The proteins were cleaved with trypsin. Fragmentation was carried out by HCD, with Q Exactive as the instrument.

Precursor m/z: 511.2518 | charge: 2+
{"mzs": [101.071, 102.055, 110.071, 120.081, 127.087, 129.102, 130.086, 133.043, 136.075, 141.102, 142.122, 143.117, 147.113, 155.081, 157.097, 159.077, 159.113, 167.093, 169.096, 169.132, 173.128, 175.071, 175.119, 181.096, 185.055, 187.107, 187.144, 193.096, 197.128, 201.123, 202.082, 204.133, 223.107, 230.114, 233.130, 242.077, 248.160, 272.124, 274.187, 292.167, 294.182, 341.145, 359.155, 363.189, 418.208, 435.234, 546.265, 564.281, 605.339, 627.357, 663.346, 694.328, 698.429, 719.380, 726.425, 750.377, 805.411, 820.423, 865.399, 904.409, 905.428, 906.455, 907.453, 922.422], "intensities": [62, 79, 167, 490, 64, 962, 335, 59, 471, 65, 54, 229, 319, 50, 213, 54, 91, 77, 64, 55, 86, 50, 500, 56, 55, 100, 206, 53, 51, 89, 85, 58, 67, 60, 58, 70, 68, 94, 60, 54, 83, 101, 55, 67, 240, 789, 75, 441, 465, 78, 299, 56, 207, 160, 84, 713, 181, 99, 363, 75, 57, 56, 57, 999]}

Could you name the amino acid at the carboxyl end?
Residue: arginine (R).

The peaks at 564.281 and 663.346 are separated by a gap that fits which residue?
The gap comes to 99.065. The residue that fits is valine (V), residue mass 99.068.

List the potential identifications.
VGDSVEPYR 99%

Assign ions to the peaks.
m/z 102.055: immonium E
m/z 129.102: a2+
m/z 136.075: immonium Y
m/z 157.097: b2+
m/z 159.113: internal-SV-CO
m/z 169.096: internal-SV-H2O
m/z 175.119: y1+
m/z 187.107: internal-SV
m/z 272.124: b3+
m/z 341.145: b4-H2O+
m/z 359.155: b4+
m/z 418.208: y3-NH3+
m/z 435.234: y3+
m/z 546.265: y4-H2O+
m/z 564.281: y4+
m/z 663.346: y5+
m/z 750.377: y6+
m/z 865.399: y7+
m/z 904.409: y8-H2O+
m/z 922.422: y8+

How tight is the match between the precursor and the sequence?
Error +1.4 ppm vs. calculated m/z 511.2511.